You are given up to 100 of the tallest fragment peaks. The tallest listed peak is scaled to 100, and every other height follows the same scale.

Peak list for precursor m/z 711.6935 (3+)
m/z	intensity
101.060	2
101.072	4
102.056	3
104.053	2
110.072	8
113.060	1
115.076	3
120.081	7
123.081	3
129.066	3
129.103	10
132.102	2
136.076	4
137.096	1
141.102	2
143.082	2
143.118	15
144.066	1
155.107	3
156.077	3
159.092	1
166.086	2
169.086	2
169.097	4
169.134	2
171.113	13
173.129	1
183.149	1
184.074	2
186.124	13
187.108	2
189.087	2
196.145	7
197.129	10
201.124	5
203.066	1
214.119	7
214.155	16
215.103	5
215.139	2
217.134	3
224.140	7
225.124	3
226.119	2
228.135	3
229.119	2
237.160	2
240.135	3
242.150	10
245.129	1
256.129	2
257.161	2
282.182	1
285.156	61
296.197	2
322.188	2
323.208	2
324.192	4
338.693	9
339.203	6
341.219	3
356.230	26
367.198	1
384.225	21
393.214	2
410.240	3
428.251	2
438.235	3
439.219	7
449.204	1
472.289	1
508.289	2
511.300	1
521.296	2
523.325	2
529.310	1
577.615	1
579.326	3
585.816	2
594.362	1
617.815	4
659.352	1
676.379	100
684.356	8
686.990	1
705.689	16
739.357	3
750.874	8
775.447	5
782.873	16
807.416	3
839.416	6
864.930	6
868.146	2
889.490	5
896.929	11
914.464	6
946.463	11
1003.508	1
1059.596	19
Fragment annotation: 101.07 [a1], 102.06 [immonium E], 104.05 [immonium M], 132.10 [y1], 186.12 [y3-H2O^2], 214.16 [a2], 215.14 [y2-H2O], 224.14 [b2-H2O], 225.12 [b2-NH3], 242.15 [b2], 323.21 [b3-H2O], 324.19 [b3-NH3], 341.22 [b3], 438.24 [b4-H2O], 439.22 [b4-NH3], 472.29 [y4-CH4SO], 585.82 [y10-CH4SO^2], 617.82 [y10^2], 705.69 [prec-H2O^3], 739.36 [y12^2], 750.87 [y13-CH4SO^2], 782.87 [y13^2], 807.42 [y14-CH4SO^2], 839.42 [y14^2], 864.93 [y15-CH4SO^2], 896.93 [y15^2], 914.46 [y16-CH4SO^2], 946.46 [y16^2]
Interpretation: QLVDISQDNALRDEM[Oxidation]RTL (probable)
PTMs: oxidation on M15
Precursor mass error: +2.6 ppm
Matched intensity: 28%
Bonds covered: 7 of 17
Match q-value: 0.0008
Species: Mus musculus
Observed mass: 2132.059 Da

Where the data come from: In terms of species, the sample is from Mus musculus. Sample conditions: material: brain; strain: C57BL/KS; genotype: Lepr db/+; health: lean control; time: age 15 weeks. There was no protease digestion in this experiment. Ion dissociation was performed by HCD.